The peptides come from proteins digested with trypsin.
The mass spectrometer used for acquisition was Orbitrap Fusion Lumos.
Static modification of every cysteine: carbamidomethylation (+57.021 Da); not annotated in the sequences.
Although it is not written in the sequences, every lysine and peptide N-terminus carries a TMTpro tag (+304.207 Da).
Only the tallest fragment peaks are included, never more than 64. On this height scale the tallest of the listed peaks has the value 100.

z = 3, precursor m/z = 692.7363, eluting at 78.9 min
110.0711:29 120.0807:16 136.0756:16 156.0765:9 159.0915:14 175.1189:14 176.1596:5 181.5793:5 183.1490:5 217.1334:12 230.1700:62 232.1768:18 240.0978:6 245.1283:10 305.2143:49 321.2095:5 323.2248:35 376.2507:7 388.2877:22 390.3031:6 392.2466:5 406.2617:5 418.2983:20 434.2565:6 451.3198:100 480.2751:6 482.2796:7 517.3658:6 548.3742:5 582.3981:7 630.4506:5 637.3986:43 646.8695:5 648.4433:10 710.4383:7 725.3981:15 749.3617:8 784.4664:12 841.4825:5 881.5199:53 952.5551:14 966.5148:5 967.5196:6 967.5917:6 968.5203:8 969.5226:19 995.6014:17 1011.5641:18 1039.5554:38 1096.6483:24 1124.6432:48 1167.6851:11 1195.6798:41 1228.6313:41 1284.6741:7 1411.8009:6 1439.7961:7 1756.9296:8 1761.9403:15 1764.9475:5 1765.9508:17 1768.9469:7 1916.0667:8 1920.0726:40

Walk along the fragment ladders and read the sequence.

The precursor ion (m/z 692.7363, charge 3+) has a neutral mass of 2075.187 Da.

y series from the C-terminal end, starting value H2O + H+ (19.018):
y1 451.3198: +432.3020 = K(+304.21)
y2 637.3986: +186.0788 = W
y3 784.4664: +147.0678 = F
y4 881.5199: +97.0535 = P
y5 952.5551: +71.0352 = A
How far from the last y ion to MH+? 1123.64 = an unread stretch

We read the b series from the N-terminus, starting from a proton (1.007):
b? 995.6014: +994.5941 = an unread stretch
b? 1124.6432: +129.0418 = E
b? 1195.6798: +71.0366 = A
b? 1439.7961: +244.1163 = a gap that could be F + P, or L/I + M
From: last b ion; to: whole peptide (MH+ - H2O); difference: 618.39 = a gap that could be K(+304.21) + W

These steps get as far as <gap 994.5941>EAPFWK, leaving the gaps open.

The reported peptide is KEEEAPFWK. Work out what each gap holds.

994.5941 Da is [+304.2071]-K[+304.2071]EE, whose residues add up to 994.594.
Calculated mass 2075.187 Da; observed 2075.187 Da.

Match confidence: confident
Peaks accounted for: {"451.3198": "y1", "881.5199": "y4", "305.2143": "cleaved tag", "1124.6432": "b4", "637.3986": "y2", "1195.6798": "b5", "1096.6483": "a4", "995.6014": "b3", "120.0807": "imm(F)", "952.5551": "y5", "159.0915": "imm(W)", "784.4664": "y3", "1167.6851": "a5", "1439.7961": "b7", "1411.8009": "a7", "646.8695": "b6(2+)"}